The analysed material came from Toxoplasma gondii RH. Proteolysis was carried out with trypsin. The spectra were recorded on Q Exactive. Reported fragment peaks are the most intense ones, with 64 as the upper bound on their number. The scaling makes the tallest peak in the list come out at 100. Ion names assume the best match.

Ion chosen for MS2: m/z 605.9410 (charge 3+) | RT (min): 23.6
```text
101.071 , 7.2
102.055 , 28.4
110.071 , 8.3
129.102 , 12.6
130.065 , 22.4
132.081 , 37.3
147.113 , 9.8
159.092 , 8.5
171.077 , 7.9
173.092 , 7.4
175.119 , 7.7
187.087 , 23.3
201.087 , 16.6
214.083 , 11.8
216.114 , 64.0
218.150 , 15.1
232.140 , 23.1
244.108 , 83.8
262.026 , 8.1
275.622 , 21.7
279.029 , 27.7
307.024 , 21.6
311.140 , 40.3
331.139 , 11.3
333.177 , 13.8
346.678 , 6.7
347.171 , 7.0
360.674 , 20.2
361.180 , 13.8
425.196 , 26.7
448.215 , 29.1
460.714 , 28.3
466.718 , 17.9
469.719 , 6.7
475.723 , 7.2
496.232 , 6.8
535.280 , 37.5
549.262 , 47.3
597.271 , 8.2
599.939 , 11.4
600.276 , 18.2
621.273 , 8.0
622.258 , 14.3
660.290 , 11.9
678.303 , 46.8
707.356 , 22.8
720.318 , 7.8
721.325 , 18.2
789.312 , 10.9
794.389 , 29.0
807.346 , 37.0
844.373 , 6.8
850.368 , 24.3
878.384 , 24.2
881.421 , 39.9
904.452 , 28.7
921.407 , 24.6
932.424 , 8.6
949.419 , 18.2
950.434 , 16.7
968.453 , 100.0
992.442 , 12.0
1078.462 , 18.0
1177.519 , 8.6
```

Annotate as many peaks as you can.
175.119 y1 | 232.140 y2 | 361.180 y3 | 448.215 y4 | 549.262 y5 | 678.303 y6 | 807.346 y7 | 878.384 y8 | 949.419 y9 | 1078.462 y10 | 844.373 y17^2 | 469.719 b10^2 | 660.290 y6-H2O | 331.139 y6-NH3^2 | 275.622 b6-H2O^2 | 621.273 b7-H2O | 622.258 b7-NH3 | 311.140 b7-H2O^2 | 721.325 b8-NH3 | 360.674 b8-H2O^2 | 850.368 b9-NH3 | 425.196 b9-H2O^2 | 921.407 b10-NH3 | 460.714 b10-H2O^2 | 992.442 b11-NH3 | 496.232 b11-H2O^2 | 101.071 a1 | 599.939 prec-H2O^3 | 173.092 EA-CO internal | 201.087 EA internal | 102.055 imm E | 110.071 imm H | 600.276 prec-H2O^3 M+1

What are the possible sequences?
QSGASHAVEAAEETSEGR
Est. probability: 99%
Not ruled out: n/a

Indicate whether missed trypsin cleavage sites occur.
The peptide contains none.

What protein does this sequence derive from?
Proteophosphoglycan PPG1 (BN1205_054455, V4YNX0), residues 1236 to 1253.

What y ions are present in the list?
y1, y2, y3, y4, y5, y6, y7, y8, y9, y10 and y17.